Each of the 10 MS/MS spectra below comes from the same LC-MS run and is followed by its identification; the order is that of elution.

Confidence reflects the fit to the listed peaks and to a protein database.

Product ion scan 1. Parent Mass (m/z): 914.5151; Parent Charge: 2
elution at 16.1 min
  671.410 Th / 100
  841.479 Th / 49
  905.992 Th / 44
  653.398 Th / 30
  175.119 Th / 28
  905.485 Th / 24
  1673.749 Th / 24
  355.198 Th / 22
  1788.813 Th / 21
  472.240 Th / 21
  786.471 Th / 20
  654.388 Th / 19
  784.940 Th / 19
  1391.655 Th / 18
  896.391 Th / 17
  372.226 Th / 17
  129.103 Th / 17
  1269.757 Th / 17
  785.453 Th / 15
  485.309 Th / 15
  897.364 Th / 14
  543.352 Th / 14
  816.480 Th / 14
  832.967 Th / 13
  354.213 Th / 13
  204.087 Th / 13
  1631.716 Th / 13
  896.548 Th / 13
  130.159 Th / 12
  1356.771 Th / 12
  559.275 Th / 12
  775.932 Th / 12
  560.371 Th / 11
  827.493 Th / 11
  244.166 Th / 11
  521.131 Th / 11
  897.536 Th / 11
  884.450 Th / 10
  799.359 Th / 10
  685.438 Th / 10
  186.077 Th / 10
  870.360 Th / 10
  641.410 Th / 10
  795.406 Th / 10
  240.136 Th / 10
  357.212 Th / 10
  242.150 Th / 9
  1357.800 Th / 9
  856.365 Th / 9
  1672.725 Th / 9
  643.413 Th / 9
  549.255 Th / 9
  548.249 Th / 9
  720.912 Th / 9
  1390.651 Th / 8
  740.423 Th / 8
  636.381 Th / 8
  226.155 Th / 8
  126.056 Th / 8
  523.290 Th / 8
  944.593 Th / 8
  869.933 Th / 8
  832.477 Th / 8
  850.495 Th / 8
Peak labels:
816.480: y7
944.593: y8 +K
1269.757: y11 +PEV
1356.771: y12 +S
357.212: b3 +KEV
472.240: b4 +D
559.275: b5 +S
884.450: b8 +PEV
720.912: b13^2+
784.940: b14^2+ +Q
841.479: b15^2+ +I
242.150: y2-18
240.136: b2-18
775.932: b14-18^2+
832.477: b15-18^2+
832.967: b15-17^2+
905.992: precursor-17^2+
653.398: PEVKAK internal
What it could be:
1) KEVDSPEVKAKTKQIQ	very strong, 99%
Theoretical neutral mass: 1827.0102 Da

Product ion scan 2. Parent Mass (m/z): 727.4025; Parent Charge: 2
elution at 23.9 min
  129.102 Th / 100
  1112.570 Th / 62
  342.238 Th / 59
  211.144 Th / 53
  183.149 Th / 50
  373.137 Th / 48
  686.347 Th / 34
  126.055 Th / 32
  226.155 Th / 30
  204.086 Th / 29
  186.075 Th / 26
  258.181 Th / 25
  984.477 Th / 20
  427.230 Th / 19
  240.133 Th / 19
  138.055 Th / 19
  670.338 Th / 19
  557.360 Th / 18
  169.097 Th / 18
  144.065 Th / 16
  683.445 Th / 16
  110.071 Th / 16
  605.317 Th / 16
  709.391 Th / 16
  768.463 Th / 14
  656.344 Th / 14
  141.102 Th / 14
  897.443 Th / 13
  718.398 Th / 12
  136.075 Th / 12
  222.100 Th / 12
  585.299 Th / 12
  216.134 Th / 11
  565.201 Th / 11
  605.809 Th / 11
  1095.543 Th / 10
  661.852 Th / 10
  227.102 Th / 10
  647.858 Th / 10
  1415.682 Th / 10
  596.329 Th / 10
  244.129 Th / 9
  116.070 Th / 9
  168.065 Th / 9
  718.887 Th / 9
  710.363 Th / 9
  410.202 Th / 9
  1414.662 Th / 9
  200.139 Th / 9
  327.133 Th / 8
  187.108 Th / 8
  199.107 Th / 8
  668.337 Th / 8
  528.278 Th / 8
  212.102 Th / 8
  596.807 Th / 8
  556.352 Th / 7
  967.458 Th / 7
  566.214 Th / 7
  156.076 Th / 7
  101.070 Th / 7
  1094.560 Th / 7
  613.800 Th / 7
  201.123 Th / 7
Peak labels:
342.238: y3 +PIL
557.360: y5 +SK
768.463: y7 +PN
200.139: b2 +KA
585.299: b6
686.347: b7 +T
897.443: b9 +PN
984.477: b10 +S
1112.570: b11 +K
605.317: b12^2+ +P
661.852: b13^2+ +I
668.337: b7-18
1094.560: b11-18
1095.543: b11-17
596.807: b12-17^2+
718.398: precursor-18^2+
718.887: precursor-17^2+
427.230: PNSK internal
101.070: immonium Q
What it could be:
1) KAAGQETPNSKPIL	very strong, 99%
Theoretical neutral mass: 1452.7936 Da | Organism: Diaphorina citri

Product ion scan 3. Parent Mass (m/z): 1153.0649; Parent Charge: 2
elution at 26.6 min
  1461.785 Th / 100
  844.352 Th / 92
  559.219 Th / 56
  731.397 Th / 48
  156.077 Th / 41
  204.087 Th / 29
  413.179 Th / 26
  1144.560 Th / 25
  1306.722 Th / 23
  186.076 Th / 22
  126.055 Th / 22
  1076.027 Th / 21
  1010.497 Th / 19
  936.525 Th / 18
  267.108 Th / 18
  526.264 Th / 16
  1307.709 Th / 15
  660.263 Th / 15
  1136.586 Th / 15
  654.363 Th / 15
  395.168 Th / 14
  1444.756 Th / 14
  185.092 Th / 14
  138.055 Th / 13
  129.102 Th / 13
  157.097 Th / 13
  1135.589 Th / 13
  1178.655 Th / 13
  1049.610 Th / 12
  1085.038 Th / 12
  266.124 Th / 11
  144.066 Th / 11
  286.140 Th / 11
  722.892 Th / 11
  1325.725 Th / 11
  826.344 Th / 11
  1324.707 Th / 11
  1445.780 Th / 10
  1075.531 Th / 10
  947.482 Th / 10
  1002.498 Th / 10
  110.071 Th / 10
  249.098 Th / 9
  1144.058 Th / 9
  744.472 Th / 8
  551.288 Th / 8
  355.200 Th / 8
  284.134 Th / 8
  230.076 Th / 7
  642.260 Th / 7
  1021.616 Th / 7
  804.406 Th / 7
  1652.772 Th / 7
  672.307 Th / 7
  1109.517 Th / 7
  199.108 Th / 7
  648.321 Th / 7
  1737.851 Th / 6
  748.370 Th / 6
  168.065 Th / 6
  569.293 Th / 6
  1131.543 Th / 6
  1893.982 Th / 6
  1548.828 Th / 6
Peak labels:
156.077: y1 +H
284.134: y2 +Q
413.179: y3 +E
526.264: y4 +I
654.363: y5 +K
1461.785: y12
731.397: y12^2+
1010.497: y18^2+
185.092: b2 +SP
286.140: b3 +T
569.293: b6 +PSV
672.307: b7 +C
844.352: b9 +GD
1075.531: b20^2+
266.124: y2-18
267.108: y2-17
395.168: y3-18
1444.756: y12-17
551.288: b6-18
826.344: b9-18
1002.498: b19-18^2+
157.097: a2
1144.058: precursor-18^2+
1144.560: precursor-17^2+
199.108: PT internal
559.219: PSVCGD internal
110.071: immonium H
1076.027: b20^2+ 13C
What it could be:
1) SPTPSVCGDPPRETNIKIEQH	very strong, 99%
Theoretical neutral mass: 2304.1168 Da

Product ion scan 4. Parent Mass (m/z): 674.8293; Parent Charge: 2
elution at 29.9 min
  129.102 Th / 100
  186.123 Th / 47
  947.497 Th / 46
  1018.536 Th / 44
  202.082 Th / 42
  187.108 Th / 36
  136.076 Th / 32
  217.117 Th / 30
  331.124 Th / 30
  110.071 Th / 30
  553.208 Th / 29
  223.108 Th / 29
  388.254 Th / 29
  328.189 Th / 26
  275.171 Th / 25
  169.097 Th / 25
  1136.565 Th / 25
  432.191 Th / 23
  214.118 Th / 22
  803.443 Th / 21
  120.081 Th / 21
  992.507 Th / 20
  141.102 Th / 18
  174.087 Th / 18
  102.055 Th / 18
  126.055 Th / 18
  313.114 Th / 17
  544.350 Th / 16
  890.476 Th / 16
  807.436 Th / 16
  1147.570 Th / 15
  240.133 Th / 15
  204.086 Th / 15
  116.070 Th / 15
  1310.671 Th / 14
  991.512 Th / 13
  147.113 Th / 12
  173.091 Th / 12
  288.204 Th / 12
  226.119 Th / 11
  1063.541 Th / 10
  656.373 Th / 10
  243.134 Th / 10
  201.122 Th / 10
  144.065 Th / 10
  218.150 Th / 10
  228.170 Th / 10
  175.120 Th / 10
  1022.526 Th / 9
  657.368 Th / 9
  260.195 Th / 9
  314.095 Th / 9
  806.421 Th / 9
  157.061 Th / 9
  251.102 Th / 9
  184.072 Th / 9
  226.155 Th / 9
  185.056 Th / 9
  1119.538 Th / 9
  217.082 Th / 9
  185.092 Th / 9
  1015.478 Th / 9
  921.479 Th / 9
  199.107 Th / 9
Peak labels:
218.150: y2 +KA
275.171: y3 +G
388.254: y4 +L
544.350: y6 +GV
803.443: y9 +GAM
890.476: y10 +S
947.497: y11 +G
1018.536: y12 +A
1147.570: y13 +E
202.082: b2 +NS
331.124: b3 +E
201.122: y2-17
184.072: b2-18
185.056: b2-17
313.114: b3-18
314.095: b3-17
174.087: a2
102.055: immonium E
What it could be:
1) NSEAGSGAMGVLGKA	very strong, 99%
Theoretical neutral mass: 1347.6453 Da | Organism: Diaphorina citri

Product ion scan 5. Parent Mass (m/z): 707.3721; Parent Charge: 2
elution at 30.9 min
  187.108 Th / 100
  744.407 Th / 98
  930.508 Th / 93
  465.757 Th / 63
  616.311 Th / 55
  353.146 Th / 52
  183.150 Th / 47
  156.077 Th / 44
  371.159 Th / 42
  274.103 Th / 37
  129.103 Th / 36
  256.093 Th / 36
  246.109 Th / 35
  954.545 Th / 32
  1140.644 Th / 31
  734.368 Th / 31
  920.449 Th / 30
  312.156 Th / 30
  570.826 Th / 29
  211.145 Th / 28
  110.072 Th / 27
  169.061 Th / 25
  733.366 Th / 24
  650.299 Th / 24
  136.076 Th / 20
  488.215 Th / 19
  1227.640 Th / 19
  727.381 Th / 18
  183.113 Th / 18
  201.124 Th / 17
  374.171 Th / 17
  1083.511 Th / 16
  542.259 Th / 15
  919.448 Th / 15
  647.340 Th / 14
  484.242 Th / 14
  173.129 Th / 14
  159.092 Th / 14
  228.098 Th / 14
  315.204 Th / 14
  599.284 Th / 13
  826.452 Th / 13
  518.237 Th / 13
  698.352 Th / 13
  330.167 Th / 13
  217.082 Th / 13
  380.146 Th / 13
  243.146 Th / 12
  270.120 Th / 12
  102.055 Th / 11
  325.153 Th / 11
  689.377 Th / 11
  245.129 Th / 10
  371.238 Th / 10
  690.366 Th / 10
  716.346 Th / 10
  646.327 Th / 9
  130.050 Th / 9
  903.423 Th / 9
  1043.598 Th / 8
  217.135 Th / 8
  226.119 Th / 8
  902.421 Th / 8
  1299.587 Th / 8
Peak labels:
187.108: y2 +PA
315.204: y3 +K
930.508: y8
465.757: y8^2+
1043.598: y9 +L
1140.644: y10 +P
570.826: y10^2+
130.050: b1 +[+42.0106]-S
274.103: b3 +GS
371.159: b4 +P
484.242: b5 +L
1227.640: b11
169.061: b2-18
256.093: b3-18
353.146: b4-18
102.055: a1
246.109: a3
371.238: NKK internal
374.171: PFE internal
488.215: PFEN internal
616.311: PFENK internal
698.352: PLPFEN internal
744.407: PFENKK internal
What it could be:
1) [+42.0106]-SGSPLPFENKKPA	very strong, 99%
Theoretical neutral mass: 1412.7300 Da

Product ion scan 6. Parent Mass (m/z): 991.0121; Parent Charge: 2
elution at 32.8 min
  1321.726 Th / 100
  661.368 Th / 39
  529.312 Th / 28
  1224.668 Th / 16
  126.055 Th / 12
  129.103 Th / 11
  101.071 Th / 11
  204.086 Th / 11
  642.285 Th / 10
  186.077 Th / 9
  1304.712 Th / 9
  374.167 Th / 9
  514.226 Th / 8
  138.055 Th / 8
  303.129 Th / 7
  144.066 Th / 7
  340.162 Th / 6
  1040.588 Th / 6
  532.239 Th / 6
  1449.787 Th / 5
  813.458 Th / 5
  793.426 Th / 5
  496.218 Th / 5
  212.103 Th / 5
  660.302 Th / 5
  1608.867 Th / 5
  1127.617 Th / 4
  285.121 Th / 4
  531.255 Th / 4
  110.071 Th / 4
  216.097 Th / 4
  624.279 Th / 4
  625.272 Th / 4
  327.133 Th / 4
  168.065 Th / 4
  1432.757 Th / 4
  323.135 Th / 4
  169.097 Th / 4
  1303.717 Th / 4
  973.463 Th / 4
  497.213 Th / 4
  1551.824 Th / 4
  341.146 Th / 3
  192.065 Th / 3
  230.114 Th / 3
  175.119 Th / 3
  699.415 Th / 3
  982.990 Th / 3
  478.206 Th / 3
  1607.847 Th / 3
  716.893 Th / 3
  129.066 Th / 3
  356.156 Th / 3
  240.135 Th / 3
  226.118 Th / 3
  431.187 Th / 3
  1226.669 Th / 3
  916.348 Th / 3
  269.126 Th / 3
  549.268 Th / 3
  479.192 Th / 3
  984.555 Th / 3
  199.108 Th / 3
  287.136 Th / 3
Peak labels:
175.119: y1 +R
529.312: y5
699.415: y7 +GL
813.458: y8 +N
1040.588: y11 +GGL
1127.617: y12 +S
1224.668: y13 +P
1321.726: y14 +P
661.368: y14^2+
1449.787: y15 +Q
1607.847: y17 +GT
303.129: b3 +SSQ
374.167: b4 +A
431.187: b5 +G
532.239: b6 +T
660.302: b7 +Q
1303.717: y14-18
1304.712: y14-17
1432.757: y15-17
285.121: b3-18
356.156: b4-18
514.226: b6-18
642.285: b7-18
129.066: AG internal
212.103: TQ-18 internal
216.097: SQ internal
226.118: QP internal
230.114: TQ internal
269.126: SQA-18 internal
287.136: SQA internal
101.071: immonium Q
What it could be:
1) SSQAGTQPPSGGLNGLPSGLR	very strong, 99%
Theoretical neutral mass: 1980.0025 Da | Organism: Diaphorina citri

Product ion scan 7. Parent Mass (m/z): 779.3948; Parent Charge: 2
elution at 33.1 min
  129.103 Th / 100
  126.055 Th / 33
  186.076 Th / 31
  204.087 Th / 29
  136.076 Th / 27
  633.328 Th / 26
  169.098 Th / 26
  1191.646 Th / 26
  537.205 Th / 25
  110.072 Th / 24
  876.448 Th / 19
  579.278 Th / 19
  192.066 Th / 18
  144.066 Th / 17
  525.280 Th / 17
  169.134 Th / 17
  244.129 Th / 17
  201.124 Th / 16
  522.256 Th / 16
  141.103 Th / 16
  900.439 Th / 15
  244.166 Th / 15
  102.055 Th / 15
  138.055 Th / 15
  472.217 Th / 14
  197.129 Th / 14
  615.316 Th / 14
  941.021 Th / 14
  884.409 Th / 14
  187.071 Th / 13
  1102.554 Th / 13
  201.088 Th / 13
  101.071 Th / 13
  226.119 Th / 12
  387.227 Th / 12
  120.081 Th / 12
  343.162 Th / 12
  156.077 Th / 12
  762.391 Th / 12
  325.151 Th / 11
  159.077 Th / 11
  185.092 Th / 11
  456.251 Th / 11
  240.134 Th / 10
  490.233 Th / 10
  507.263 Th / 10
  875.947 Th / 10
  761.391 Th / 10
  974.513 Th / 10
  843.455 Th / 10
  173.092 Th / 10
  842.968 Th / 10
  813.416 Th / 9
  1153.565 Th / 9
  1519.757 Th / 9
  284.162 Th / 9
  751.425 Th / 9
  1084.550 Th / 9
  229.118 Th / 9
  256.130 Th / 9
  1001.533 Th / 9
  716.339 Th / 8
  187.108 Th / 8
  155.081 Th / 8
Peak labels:
387.227: y4
1102.554: y11
169.098: b2 +AP
256.130: b3 +S
343.162: b4 +S
456.251: b5 +L
813.416: b8 +PPY
900.439: b9 +S
1084.550: b11 +PS
201.124: y2-18
325.151: b4-18
1153.565: b12-18
141.103: a2
136.076: immonium Y
What it could be:
1) APSSLPPYSPSSPALS	very strong, 99%
Theoretical neutral mass: 1556.7722 Da | Organism: Diaphorina citri

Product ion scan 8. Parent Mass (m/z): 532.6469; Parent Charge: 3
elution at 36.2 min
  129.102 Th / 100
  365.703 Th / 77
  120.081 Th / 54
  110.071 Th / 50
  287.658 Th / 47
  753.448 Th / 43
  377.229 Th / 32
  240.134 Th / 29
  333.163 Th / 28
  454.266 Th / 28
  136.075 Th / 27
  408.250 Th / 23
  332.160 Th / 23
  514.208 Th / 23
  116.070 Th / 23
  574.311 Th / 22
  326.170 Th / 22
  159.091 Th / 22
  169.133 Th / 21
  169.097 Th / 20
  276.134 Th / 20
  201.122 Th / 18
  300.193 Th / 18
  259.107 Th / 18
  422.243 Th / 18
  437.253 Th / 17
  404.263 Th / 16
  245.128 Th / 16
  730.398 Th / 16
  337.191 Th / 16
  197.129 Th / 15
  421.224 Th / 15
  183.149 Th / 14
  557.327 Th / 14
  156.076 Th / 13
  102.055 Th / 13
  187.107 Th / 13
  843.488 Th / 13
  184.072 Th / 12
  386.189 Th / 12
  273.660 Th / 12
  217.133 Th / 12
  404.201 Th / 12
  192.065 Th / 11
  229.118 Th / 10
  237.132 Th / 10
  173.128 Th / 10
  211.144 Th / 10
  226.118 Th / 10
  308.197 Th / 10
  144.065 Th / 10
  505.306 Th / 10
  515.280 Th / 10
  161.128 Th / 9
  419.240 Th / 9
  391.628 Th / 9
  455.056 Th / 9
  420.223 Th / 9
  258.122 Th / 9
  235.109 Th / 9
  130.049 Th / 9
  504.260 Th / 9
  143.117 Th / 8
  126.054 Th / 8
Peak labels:
300.193: y3 +PAL
557.327: y5 +EK
753.448: y7 +PV
377.229: y7^2+
237.132: b2 +HV
437.253: b4 +SL
574.311: b5 +H
287.658: b5^2+
337.191: b6^2+ +V
730.398: b7 +G
365.703: b7^2+
843.488: b8 +I
422.243: b8^2+
419.240: b4-18
326.170: PVE internal
454.266: PVEK internal
102.055: immonium E
110.071: immonium H
What it could be:
1) HVSLHVGIPVEKPAL	very strong, 99%
Theoretical neutral mass: 1594.9195 Da | Organism: Diaphorina citri

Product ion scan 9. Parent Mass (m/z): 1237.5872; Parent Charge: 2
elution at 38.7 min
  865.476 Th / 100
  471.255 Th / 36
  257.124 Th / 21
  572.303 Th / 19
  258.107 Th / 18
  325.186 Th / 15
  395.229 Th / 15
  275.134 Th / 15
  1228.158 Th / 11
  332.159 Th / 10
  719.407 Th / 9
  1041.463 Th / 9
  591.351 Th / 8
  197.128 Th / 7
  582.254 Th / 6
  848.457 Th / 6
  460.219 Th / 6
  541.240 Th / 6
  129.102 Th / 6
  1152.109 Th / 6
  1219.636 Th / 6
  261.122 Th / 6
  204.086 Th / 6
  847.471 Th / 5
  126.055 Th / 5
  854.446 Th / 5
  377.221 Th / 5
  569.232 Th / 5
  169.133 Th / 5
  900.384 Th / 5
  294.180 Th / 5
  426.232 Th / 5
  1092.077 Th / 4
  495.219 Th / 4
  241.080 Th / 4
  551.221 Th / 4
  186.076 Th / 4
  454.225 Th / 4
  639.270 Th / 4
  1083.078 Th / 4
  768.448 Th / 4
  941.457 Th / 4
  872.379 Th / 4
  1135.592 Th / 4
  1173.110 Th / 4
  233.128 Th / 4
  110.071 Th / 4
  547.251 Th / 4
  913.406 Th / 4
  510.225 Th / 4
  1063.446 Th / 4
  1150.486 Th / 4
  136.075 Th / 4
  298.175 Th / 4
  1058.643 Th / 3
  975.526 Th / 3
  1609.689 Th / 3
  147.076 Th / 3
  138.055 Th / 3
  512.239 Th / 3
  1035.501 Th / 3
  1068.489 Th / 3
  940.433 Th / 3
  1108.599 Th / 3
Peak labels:
147.076: y1 +Q
275.134: y2 +Q
471.255: y4 +PV
572.303: y5 +T
865.476: y8 +PPV
569.232: b6
900.384: b9 +PYA
1063.446: b10 +Y
1150.486: b11 +S
1609.689: b15
257.124: y2-18
258.107: y2-17
454.225: y4-17
847.471: y8-18
975.526: y9-18
551.221: b6-18
541.240: a6
169.133: PV-28 internal
197.128: PV internal
233.128: YP-28 internal
261.122: YP internal
294.180: PPV internal
298.175: PVT internal
325.186: PVQ internal
332.159: PYA internal
395.229: PPVT internal
426.232: TPVQ internal
460.219: PYAQ internal
495.219: YPYA internal
582.254: PYAYS internal
591.351: PPVTPV internal
136.075: immonium Y
What it could be:
1) GGFSGYPYAYSPYAQPPVTPVQQ	strong, 90%
Theoretical neutral mass: 2473.1590 Da | Organism: Diaphorina citri

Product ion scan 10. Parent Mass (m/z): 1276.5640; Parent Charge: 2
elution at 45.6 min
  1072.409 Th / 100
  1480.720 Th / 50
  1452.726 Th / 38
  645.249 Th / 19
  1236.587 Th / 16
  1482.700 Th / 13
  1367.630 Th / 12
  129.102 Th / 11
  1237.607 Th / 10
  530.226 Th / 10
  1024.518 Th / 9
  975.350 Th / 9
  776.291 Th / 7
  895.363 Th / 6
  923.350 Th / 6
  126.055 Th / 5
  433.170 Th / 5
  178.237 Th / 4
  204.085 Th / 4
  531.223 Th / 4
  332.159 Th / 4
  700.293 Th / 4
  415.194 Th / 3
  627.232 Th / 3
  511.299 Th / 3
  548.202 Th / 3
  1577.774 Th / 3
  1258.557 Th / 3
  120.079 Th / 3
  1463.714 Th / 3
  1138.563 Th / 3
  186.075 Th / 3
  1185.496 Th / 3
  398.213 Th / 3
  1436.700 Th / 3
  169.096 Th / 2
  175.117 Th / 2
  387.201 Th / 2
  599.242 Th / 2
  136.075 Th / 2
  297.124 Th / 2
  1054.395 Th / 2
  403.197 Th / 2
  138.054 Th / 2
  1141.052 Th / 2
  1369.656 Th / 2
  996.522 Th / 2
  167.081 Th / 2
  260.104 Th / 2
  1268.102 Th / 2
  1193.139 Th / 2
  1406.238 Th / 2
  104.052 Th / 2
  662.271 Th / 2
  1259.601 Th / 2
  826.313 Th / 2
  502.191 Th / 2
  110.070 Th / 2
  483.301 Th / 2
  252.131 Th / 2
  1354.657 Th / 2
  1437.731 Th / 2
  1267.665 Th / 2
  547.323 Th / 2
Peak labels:
297.124: y2 +FM
975.350: y8
1072.409: y9 +P
1185.496: y10 +L
398.213: b4
511.299: b5 +L
1024.518: b11
1236.587: b13 +PD
1367.630: b14 +M
1480.720: b15 +L
1577.774: b16 +P
1054.395: y9-18
1463.714: b15-17
483.301: a5
996.522: a11
1452.726: a15
415.194: PPGY internal
433.170: PGYD internal
530.226: PPGYD internal
548.202: PGYDD internal
645.249: PPGYDD internal
104.052: immonium M
120.079: immonium F
136.075: immonium Y
What it could be:
1) SGPRLPGTGSNPDMLPPGYDDMFM	strong, 90%
Theoretical neutral mass: 2551.1182 Da

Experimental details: Material from Diaphorina citri was analysed. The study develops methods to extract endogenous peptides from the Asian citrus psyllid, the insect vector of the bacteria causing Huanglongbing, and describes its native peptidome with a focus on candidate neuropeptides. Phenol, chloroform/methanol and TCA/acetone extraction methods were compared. Prep note: protease digestion skipped. The peptides were measured on Orbitrap Fusion Lumos.